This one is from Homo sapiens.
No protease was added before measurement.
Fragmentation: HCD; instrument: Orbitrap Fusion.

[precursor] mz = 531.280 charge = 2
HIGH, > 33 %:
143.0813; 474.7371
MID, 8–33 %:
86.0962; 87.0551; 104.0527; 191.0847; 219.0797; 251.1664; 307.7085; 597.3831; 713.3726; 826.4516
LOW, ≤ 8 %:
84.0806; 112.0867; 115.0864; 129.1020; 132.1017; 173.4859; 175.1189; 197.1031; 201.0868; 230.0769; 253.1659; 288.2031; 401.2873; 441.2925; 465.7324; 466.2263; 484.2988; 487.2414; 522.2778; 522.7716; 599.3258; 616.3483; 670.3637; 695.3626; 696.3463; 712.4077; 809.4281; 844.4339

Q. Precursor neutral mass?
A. From (m/z − 1.00728) × 2 we get 1060.545 Da.

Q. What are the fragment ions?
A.
imm. L/I	86.0962
imm. N	87.0551
imm. M	104.0527
imm. R-NH3	112.0867
y1	132.1017
a2	191.0847
b2	219.0797
y2	288.2031
y5++	307.7085
y3	401.2873
b8++	465.7324
parent-H2O++	522.2778
parent-NH3++	522.7716
y5-NH3	597.3831
y6-NH3	712.4077
y7-NH3	826.4516

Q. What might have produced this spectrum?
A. SMNDGRLRL
Confidence: 99%
Could also be: n/a

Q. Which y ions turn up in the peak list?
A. y1, y2, y3 and y5.

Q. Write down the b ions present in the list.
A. b2 and b8.